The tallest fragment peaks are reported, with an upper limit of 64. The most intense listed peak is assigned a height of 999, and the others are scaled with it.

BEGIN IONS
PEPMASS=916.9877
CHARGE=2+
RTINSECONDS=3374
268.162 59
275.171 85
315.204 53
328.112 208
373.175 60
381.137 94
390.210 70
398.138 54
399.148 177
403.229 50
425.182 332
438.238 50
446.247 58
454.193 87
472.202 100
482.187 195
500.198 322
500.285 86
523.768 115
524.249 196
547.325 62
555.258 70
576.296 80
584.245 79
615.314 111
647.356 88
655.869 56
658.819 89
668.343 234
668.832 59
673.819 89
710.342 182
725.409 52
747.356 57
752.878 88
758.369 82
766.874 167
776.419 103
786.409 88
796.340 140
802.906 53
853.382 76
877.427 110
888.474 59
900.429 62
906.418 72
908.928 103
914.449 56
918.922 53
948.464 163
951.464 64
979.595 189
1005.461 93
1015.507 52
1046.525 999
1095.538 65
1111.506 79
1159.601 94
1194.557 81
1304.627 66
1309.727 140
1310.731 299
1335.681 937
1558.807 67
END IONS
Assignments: {"y3": 275.17, "y13": 1309.73, "b3": 425.18, "b4": 524.25, "b14": 1558.81}
Best candidate: YFNVPFGHAAIELVAGK
Probability correct: 0.90
Chemical formula: C88H129N21O22 | Monoisotopic mass: 1831.9621 Da | Error: -0.7 ppm | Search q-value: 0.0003 | Organism: Arabidopsis thaliana | Observed mass: 1831.961 Da

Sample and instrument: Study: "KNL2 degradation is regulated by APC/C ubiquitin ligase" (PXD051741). Organism: Arabidopsis thaliana. Experimental condition: extract: IgG bead affinity purification, in-gel tryptic digest. Proteolysis: trypsin. Instrument used: maXis.